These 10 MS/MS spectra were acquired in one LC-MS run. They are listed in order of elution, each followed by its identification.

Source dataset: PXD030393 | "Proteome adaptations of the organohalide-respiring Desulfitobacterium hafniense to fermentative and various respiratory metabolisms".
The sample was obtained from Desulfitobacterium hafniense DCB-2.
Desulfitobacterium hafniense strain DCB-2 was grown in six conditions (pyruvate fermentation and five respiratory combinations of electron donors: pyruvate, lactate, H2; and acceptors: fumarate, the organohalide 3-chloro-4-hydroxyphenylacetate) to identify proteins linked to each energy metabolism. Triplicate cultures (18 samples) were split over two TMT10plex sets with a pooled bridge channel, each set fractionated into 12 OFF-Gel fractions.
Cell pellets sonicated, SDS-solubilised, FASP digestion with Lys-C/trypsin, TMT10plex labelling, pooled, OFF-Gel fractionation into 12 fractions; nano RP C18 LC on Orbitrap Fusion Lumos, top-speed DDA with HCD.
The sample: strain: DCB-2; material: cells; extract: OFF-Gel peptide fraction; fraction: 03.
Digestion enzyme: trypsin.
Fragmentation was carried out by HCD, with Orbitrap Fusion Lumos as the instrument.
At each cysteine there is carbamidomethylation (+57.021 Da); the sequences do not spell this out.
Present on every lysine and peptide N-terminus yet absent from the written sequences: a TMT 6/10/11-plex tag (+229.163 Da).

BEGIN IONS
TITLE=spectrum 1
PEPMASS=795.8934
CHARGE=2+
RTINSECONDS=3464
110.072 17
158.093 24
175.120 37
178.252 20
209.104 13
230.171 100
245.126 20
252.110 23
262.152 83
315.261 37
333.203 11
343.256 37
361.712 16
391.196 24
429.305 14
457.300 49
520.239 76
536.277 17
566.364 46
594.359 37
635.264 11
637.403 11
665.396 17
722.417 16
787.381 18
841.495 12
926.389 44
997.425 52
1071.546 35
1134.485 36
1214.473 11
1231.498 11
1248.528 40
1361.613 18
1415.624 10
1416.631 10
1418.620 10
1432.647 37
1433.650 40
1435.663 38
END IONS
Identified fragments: 175.120 = y1, 262.152 = y2, 391.196 = y3, 520.239 = y4, 635.264 = y5, 926.389 = y8, 997.425 = y9, 1134.485 = y10, 1248.528 = y11, 343.256 = b1, 457.300 = b2, 594.359 = b3, 665.396 = b4, 722.417 = b5, 1071.546 = b8, 536.277 = b8^2+, 158.093 = y1-NH3, 245.126 = y2-NH3, 1231.498 = y11-NH3, 315.261 = a1, 429.305 = a2, 566.364 = a3, 637.403 = a4, 787.381 = p-NH3^2+, 209.104 = int(HA), 252.110 = int(NH), 110.072 = Imm-H, 230.171 = tag ion
Proposed sequence: LNHAGFSDEESR, probability 0.99
Matched intensity: 80%
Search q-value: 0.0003
Source protein: Activator of Hsp90 ATPase 1 family protein (Dhaf_2892, B8FYJ2)
Position in protein: 119-130

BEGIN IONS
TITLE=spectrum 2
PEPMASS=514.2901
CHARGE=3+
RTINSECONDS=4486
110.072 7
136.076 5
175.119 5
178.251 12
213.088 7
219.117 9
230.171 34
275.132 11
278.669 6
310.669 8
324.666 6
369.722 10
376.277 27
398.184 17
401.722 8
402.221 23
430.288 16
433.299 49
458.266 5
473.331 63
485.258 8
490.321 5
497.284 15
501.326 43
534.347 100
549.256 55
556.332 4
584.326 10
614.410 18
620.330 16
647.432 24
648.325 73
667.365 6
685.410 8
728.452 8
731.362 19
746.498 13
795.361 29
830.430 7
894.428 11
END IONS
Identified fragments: 376.277 = y1, 433.299 = y2, 534.347 = y3, 647.432 = y4, 746.498 = y5, 402.221 = b2, 549.256 = b3, 648.325 = b4, 795.361 = b5, 894.428 = b6, 485.258 = b3-CH4SO, 584.326 = b4-CH4SO, 731.362 = b5-CH4SO, 830.430 = b6-CH4SO, 620.330 = a4, 230.171 = tag ion
Proposed sequence: GDM(+15.99)VM(+15.99)VITGK, probability 0.99
Matched intensity: 62%
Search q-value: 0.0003
Source protein: Large ribosomal subunit protein uL24 (rplX, Q250M1)
Position in protein: 13-22
Further peaks fit a co-eluting peptide: SIAINQPDPK [z=3] - 430.288 = b2, 473.331 = y2, 501.326 = b3, 614.410 = b4, 685.410 = y4, 728.452 = b5

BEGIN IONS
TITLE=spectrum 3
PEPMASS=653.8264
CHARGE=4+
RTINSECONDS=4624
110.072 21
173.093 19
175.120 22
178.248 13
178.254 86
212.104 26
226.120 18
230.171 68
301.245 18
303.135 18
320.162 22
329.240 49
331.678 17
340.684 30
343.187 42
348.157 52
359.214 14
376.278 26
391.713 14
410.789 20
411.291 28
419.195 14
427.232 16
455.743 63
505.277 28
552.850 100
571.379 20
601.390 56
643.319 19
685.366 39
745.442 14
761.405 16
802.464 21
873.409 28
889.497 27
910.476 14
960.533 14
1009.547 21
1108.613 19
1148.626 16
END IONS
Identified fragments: 175.120 = y1, 685.366 = b4, 343.187 = b4^2+, 391.713 = b5^2+, 427.232 = b6^2+, 910.476 = b7, 455.743 = b7^2+, 1009.547 = b8, 505.277 = b8^2+, 1108.613 = b9, 643.319 = y5-CH4SO, 873.409 = y7-CH4SO, 226.120 = int(PAG), 110.072 = Imm-H, 230.171 = tag ion
Proposed sequence: FHGNPAGVVPNADGLTEEQM(+15.99)QR, probability 0.90
Matched intensity: 37%
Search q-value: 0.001
Source protein: Phenazine biosynthesis protein PhzF family (Dhaf_2532, B8FUE5)
Position in protein: 17-38

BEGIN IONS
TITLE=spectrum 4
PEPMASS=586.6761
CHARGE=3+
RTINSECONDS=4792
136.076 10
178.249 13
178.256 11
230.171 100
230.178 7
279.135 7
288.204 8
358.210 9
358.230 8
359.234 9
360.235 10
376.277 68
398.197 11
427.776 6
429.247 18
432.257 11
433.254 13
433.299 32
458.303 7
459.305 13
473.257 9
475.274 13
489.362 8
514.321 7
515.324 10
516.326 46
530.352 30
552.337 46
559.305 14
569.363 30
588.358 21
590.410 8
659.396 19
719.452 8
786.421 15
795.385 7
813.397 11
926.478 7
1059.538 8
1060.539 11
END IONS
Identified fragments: 376.277 = y1, 489.362 = y2, 590.410 = y3, 719.452 = y4, 588.358 = y8^2+, 813.397 = b5, 926.478 = b6, 515.324 = y7-NH3^2+, 795.385 = b5-H2O, 398.197 = b5-H2O^2+, 230.171 = tag ion
Proposed sequence: HESETLIETIK, probability 0.99
Matched intensity: 37%
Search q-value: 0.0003
Source protein: LemA family protein (Dhaf_2430, B8FU44)
Position in protein: 64-74

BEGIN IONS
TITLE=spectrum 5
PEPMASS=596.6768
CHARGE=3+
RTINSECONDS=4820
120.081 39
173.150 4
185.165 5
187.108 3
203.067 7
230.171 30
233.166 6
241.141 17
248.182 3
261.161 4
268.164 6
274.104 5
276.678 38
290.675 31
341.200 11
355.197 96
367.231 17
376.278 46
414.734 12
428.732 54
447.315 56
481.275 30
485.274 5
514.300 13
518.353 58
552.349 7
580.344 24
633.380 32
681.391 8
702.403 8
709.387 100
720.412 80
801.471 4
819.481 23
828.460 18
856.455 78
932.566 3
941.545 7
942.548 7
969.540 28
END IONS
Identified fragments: 376.278 = y1, 447.315 = y2, 518.353 = y3, 633.380 = y4, 720.412 = y5, 819.481 = y6, 932.566 = y7, 367.231 = b1, 481.275 = b2, 241.141 = b2^2+, 580.344 = b3, 290.675 = b3^2+, 709.387 = b4, 355.197 = b4^2+, 856.455 = b5, 428.732 = b5^2+, 969.540 = b6, 485.274 = b6^2+, 702.403 = y5-H2O, 801.471 = y6-H2O, 552.349 = a3, 681.391 = a4, 828.460 = a5, 941.545 = a6, 187.108 = int(VS), 203.067 = int(SD), 233.166 = int(FL-CO), 261.161 = int(FL), 274.104 = int(SDA), 120.081 = Imm-F, 230.171 = tag ion, 942.548 = a6 M+1
Proposed sequence: HNVEFLVSDAAK, probability 0.99
Matched intensity: 91%
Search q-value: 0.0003
Source protein: Sulfite reductase, dissimilatory-type beta subunit (Dhaf_0253, B8G0Q2)
Position in protein: 84-95

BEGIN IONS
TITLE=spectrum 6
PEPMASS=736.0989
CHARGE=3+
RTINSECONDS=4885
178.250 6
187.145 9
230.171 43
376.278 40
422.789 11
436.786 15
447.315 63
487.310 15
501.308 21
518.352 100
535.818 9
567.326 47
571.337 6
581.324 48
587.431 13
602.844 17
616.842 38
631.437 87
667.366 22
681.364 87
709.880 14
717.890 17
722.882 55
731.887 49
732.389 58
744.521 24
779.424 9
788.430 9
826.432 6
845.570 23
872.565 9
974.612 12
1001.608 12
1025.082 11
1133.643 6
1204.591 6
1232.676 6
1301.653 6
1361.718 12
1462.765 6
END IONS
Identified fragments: 376.278 = y1, 447.315 = y2, 518.352 = y3, 631.437 = y4, 744.521 = y5, 845.570 = y6, 974.612 = y7, 732.389 = y11^2+, 587.431 = b1, 872.565 = b4, 436.786 = b4^2+, 1001.608 = b5, 501.308 = b5^2+, 581.324 = b6^2+, 1232.676 = b7, 616.842 = b7^2+, 1361.718 = b8, 681.364 = b8^2+, 1462.765 = b9, 731.887 = b9^2+, 788.430 = b10^2+, 722.882 = b9-H2O^2+, 779.424 = b10-H2O^2+, 230.171 = tag ion
Proposed sequence: KVGEECAETIIAAK, probability 0.99
Matched intensity: 80%
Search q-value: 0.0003
Source protein: Histidine biosynthesis bifunctional protein HisIE (hisI, B8FP25)
Position in protein: 172-185

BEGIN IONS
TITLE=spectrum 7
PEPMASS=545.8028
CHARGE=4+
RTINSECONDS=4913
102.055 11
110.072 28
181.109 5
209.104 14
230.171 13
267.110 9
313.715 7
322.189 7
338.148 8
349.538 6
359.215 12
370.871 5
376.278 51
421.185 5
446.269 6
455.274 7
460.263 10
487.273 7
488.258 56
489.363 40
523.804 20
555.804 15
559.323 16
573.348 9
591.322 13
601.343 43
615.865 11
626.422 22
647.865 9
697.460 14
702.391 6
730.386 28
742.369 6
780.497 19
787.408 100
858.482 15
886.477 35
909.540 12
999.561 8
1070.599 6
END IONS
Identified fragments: 376.278 = y1, 489.363 = y2, 626.422 = y3, 313.715 = y3^2+, 697.460 = y4, 487.273 = y6^2+, 555.804 = y7^2+, 370.871 = y7^3+, 591.322 = y8^2+, 647.865 = y9^2+, 359.215 = b1, 488.258 = b2, 601.343 = b3, 730.386 = b4, 787.408 = b5, 886.477 = b6, 999.561 = b7, 1070.599 = b8, 742.369 = b11^2+, 780.497 = y5-CH4SO, 909.540 = y6-CH4SO, 455.274 = y6-CH4SO^2+, 523.804 = y7-CH4SO^2+, 559.323 = y8-CH4SO^2+, 615.865 = y9-CH4SO^2+, 460.263 = a2, 573.348 = a3, 702.391 = a4, 858.482 = a6, 181.109 = int(AH-CO), 209.104 = int(AH), 267.110 = int(HE), 322.189 = int(LAH), 338.148 = int(AHE), 102.055 = Imm-E, 110.072 = Imm-H, 230.171 = tag ion
Proposed sequence: EELEGVLAHEM(+15.99)AHIK, probability 0.99
Matched intensity: 98%
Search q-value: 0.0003
Source protein: Protease HtpX homolog (htpX, B8G2E4)
Position in protein: 126-140

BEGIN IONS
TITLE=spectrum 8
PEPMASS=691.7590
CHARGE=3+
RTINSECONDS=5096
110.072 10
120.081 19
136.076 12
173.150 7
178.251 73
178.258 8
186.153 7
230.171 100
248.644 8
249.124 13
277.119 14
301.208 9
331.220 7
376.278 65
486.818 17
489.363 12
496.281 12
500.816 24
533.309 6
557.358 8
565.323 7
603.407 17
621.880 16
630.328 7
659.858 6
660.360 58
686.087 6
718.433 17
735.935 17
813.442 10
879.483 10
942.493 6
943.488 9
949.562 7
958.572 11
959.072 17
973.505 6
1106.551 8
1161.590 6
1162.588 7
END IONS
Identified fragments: 376.278 = y1, 489.363 = y2, 603.407 = y3, 718.433 = y4, 301.208 = b1, 500.816 = b5^2+, 557.358 = b6^2+, 621.880 = b7^2+, 735.935 = b9^2+, 686.087 = p-NH3^3+, 230.171 = tag ion
Proposed sequence: AVKNEIELDNLK, probability 0.99
Matched intensity: 43%
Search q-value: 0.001
Source protein: Peptidase M24 (Dhaf_4587, B8FWU0)
Position in protein: 300-311

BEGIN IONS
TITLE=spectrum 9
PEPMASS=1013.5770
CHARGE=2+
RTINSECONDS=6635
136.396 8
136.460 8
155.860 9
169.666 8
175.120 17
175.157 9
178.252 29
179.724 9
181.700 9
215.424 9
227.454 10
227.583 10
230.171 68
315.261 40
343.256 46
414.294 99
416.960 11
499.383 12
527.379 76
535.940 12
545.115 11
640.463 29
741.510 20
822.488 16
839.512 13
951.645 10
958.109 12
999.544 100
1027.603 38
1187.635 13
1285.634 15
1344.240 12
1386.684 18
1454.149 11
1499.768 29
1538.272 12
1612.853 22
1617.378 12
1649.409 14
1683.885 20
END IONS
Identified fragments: 175.120 = y1, 839.512 = y8, 999.544 = y9, 1285.634 = y13, 1386.684 = y14, 1499.768 = y15, 1612.853 = y16, 1683.885 = y17, 343.256 = b1, 414.294 = b2, 527.379 = b3, 640.463 = b4, 741.510 = b5, 1027.603 = b9, 1187.635 = b10, 822.488 = y8-NH3, 315.261 = a1, 499.383 = a3, 230.171 = tag ion
Proposed sequence: LAILTGGGDCPGLNAVIR, probability 0.90
Matched intensity: 74%
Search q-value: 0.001
Source protein: ATP-dependent 6-phosphofructokinase (pfkA, B8FUE2)
Position in protein: 18-35

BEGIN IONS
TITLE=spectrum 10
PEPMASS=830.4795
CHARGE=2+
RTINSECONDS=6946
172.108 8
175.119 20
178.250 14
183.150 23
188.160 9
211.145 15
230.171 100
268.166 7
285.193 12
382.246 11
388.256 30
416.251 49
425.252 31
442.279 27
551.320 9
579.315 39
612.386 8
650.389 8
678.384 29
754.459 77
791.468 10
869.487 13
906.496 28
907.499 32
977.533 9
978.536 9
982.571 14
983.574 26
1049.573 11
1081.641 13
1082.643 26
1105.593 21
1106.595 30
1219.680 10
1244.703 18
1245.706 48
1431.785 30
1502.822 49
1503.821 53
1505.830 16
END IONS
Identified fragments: 175.119 = y1, 442.279 = y4, 612.386 = y6, 754.459 = y8, 869.487 = y9, 982.571 = y10, 1081.641 = y11, 1244.703 = y12, 416.251 = b1, 579.315 = b2, 678.384 = b3, 791.468 = b4, 906.496 = b5, 977.533 = b6, 1105.593 = b8, 425.252 = y4-NH3, 388.256 = a1, 551.320 = a2, 650.389 = a3, 183.150 = int(LP-CO), 211.145 = int(LP), 268.166 = int(GLP), 230.171 = tag ion, 978.536 = b6 M+1
Proposed sequence: WYVIDAAGLPLGR, probability 0.99
Matched intensity: 61%
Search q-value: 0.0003
Source protein: Large ribosomal subunit protein uL13 (rplM, B8FW04)
Position in protein: 15-27